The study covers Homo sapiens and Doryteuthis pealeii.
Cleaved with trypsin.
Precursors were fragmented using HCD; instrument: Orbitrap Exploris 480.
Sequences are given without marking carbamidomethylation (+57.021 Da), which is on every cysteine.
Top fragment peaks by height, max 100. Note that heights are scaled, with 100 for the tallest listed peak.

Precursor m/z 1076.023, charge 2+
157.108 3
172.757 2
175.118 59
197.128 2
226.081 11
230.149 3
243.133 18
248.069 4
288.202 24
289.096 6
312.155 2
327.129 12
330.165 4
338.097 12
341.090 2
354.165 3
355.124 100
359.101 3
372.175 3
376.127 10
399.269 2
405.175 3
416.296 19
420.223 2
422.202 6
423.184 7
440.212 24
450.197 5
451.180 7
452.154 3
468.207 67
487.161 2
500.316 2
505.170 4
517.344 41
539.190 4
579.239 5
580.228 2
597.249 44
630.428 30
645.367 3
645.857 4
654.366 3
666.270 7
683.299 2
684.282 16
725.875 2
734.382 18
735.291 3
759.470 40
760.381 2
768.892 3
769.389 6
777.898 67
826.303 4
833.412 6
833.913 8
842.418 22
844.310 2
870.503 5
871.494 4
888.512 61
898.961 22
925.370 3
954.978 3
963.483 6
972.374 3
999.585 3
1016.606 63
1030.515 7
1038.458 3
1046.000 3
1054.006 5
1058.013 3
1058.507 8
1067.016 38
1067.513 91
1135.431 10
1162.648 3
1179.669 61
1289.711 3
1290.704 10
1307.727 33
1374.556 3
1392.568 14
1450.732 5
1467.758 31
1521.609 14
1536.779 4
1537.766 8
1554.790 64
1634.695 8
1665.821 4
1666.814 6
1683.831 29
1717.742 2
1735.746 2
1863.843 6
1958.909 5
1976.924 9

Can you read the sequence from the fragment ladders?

The 2+ precursor ion, m/z 1076.023, has neutral mass 2150.031 Da.

y series, reading in from the C-terminus, initial value water plus a proton (19.018):
y1 175.118: +156.100 = R
y2 288.202: +113.084 = L/I
y3 416.296: +128.094 = K
y4 517.344: +101.048 = T
y5 630.428: +113.084 = L/I
y6 759.470: +129.042 = E
y7 888.512: +129.042 = E
y8 1016.606: +128.094 = K
y9 1179.669: +163.063 = Y
y10 1307.727: +128.058 = Q
y11 1467.758: +160.031 = C(+57.02)
y12 1554.790: +87.032 = S
y13 1683.831: +129.041 = E
Subtracting the last y ion from MH+: 467.21 = a gap, left open

The b ions, taken from the N-terminus, build up from a proton (1.007):
b(n) 226.081: +225.074 = a gap, left open
b(n) 355.124: +129.043 = E
b(n) 468.207: +113.083 = L/I
b(n) 597.249: +129.042 = E
b(n) 684.282: +87.033 = S
b(n) 844.310: +160.028 = C(+57.02)
b(n) 972.374: +128.064 = Q
b(n) 1135.431: +163.057 = Y
b(n) 1392.568: +257.137 = a gap that could be E + K, or R + T
b(n) 1521.609: +129.041 = E
b(n) 1634.695: +113.086 = L/I
b(n) 1735.746: +101.051 = T
b(n) 1863.843: +128.097 = K
b(n) 1976.924: +113.081 = L/I
Last b -> MH+ - H2O (whole peptide): 156.10 = R

These singly charged ions give only part of the sequence: <225.074>ELESCQYKEELTKLR. Each L may be isoleucine.

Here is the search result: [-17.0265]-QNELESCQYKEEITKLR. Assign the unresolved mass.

225.074 = [-17.0265]-QN (calculated 225.075)
Its calculated mass is 2150.031 Da, and the precursor gives 2150.031.

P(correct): 0.99
Peak identities: {"355.12": "b_3", "1067.51": "p-NH3 2+", "468.21": "b_4", "777.90": "y_12 2+", "1554.79": "y_12", "1016.61": "y_8", "1179.67": "y_9", "888.51": "y_7", "175.12": "y_1", "597.25": "b_5", "517.34": "y_4", "759.47": "y_6", "1067.02": "p-H2O 2+", "1307.73": "y_10", "1467.76": "y_11", "630.43": "y_5", "1683.83": "y_13", "288.20": "y_2", "440.21": "a_4", "842.42": "y_13 2+", "898.96": "y_14 2+", "416.30": "y_3", "734.38": "y_11 2+", "243.13": "internal EL", "684.28": "b_6", "1392.57": "b_11", "1521.61": "b_12", "327.13": "a_3", "338.10": "b_3-NH3", "226.08": "b_2", "1135.43": "b_9", "376.13": "internal SCQ", "1290.70": "y_10-NH3", "1976.92": "b_16", "1537.77": "y_12-NH3", "1634.70": "b_13", "833.91": "y_13-NH3 2+", "666.27": "b_6-H2O", "451.18": "b_4-NH3", "1666.81": "y_13-NH3", "833.41": "y_13-H2O 2+", "769.39": "y_12-NH3 2+", "1863.84": "b_15", "963.48": "y_15 2+", "289.10": "internal CQ", "1450.73": "y_11-NH3", "450.20": "b_4-H2O", "1958.91": "b_16-H2O", "579.24": "b_5-H2O", "870.50": "y_7-H2O", "826.30": "b_7-H2O", "330.17": "internal LES", "645.86": "y_10-NH3 2+", "539.19": "internal SCQY", "1665.82": "y_13-H2O", "248.07": "internal SC", "505.17": "internal ESCQ", "1536.78": "y_12-H2O", "654.37": "y_10 2+", "1374.56": "b_11-H2O", "372.18": "internal ELE", "999.59": "y_8-NH3", "230.15": "internal TK", "157.11": "y_1-H2O", "1162.65": "y_9-NH3", "354.17": "internal ELE-H2O", "1289.71": "y_10-H2O", "768.89": "y_12-H2O 2+", "972.37": "b_8", "645.37": "y_10-H2O 2+", "1735.75": "b_14", "500.32": "y_4-NH3", "580.23": "b_5-NH3", "725.88": "y_11-NH3 2+", "312.16": "internal LES-H2O", "844.31": "b_7", "399.27": "y_3-NH3", "420.22": "internal QYK", "1717.74": "b_14-H2O"}